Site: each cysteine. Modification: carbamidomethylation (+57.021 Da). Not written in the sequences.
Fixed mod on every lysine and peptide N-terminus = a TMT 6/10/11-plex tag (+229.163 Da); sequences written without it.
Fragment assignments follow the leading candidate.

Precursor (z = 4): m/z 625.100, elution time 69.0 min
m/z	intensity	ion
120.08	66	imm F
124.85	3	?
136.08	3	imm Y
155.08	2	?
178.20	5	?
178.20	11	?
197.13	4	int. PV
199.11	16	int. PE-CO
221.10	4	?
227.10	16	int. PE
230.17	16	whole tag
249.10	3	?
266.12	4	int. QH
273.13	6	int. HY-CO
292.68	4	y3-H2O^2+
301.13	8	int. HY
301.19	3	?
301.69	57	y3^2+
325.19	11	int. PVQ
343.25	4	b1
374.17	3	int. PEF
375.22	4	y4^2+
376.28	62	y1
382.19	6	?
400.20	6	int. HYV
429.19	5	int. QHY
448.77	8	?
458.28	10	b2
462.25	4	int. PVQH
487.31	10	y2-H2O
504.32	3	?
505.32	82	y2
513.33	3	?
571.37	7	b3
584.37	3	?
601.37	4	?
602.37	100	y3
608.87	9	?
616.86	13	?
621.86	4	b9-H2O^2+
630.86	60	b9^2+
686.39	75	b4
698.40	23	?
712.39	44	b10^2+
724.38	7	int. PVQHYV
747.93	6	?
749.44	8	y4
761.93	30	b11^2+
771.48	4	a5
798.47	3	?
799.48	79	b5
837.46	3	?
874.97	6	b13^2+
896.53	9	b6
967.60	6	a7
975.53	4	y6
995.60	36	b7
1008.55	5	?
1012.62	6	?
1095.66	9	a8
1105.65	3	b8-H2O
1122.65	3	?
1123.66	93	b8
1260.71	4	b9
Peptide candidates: {"LDLDLPVQHYVPEFPEK": "very high, 99%"}
PTMs: only the fixed ones
Elemental formula: C112[13C]8H183N23[15N]2O32
Explained intensity: 89%
Bond coverage: 15 of 16
From protein: Serine beta-lactamase-like protein LACTB, mitochondrial (Lactb, Q9EP89)
Residues: 181-197
Stretches of unproven order: P12-E13

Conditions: organism=Mus musculus. The peptides result from digestion with trypsin. Tandem mass spectra were obtained on Orbitrap Fusion Lumos by means of HCD fragmentation.